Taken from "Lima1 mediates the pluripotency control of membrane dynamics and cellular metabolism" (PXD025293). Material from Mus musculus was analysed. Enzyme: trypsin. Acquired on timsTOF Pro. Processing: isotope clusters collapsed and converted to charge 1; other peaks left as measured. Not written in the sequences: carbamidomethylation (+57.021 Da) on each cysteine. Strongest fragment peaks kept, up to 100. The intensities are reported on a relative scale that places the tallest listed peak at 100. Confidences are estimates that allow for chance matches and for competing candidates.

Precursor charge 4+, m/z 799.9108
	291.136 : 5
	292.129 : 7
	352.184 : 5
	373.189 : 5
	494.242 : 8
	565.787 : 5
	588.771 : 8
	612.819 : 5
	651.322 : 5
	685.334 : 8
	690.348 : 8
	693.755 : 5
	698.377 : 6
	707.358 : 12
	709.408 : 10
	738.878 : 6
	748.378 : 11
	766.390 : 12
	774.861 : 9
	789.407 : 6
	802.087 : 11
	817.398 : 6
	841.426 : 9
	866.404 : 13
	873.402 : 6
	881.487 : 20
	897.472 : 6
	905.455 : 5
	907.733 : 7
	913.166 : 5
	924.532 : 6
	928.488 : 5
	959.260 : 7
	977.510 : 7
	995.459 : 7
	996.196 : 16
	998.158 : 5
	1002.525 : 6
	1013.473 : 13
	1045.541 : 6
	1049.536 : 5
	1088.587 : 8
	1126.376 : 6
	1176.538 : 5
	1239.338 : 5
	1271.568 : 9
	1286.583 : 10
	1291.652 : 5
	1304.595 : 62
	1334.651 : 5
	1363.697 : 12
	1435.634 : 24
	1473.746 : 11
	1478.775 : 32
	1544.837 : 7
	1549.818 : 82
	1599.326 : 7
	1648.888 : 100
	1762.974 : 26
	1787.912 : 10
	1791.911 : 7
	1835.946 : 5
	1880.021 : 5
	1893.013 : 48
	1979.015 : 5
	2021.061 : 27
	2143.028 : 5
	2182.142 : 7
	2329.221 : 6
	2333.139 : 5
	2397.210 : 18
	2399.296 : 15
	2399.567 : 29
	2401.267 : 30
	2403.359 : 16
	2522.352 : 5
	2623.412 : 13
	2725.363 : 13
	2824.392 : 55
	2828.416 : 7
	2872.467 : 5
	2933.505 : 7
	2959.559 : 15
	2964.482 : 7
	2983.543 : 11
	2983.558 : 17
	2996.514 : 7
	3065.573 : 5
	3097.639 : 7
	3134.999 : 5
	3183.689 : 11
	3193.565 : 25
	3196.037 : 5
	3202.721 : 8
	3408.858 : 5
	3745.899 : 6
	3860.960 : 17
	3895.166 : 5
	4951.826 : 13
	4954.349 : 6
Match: EATCKLYFYQMLVAVQYLHENGIIHR (90%)
Mods: only the fixed ones
Theoretical neutral mass: 3195.5998 Da
Error: +4.5 ppm
Intensity explained: 40%
Cleavages seen: 11 of 25
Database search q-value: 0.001
Organism: Mus musculus
Neutral mass: 3195.614 Da
What each peak is:
- 373.189: int(QML)
- 588.771: b9++
- 685.334: b6-H2O
- 709.408: y6
- 774.861: b12++
- 866.404: b7
- 881.487: y15++
- 995.459: b8-H2O
- 1002.525: y17-NH3++
- 1013.473: b8
- 1088.587: y9
- 1176.538: b9
- 1286.583: b10-H2O
- 1304.595: b10
- 1435.634: b11
- 1478.775: y12
- 1549.818: y13
- 1648.888: y14
- 1893.013: y16
- 2021.061: y17
- 2996.514: y24